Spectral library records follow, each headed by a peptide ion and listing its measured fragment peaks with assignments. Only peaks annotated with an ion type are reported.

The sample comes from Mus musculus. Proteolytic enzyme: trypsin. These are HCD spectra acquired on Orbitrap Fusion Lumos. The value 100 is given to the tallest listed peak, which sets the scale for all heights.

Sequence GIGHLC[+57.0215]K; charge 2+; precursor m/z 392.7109
129.102	13	y1-H2O
130.087	8	y1-NH3
143.118	100	a2
147.113	10	y1
167.093	13	internal GH-CO
171.113	9	b2
195.088	56	internal GH
223.156	5	internal HL-CO
246.128	4	internal LC[+57.0215]-CO
251.151	7	internal HL
274.123	11	internal LC[+57.0215]
279.148	18	y4(2+)
289.134	6	y2-H2O
307.145	41	y2
307.659	16	y5(2+)
308.173	45	internal IGH
337.200	6	a4
365.195	5	b4
420.229	35	y3
450.285	3	a5
468.204	10	internal GHLC[+57.0215]
478.280	3	b5
557.289	8	y4
614.310	37	y5
Reliability: near certain, 99%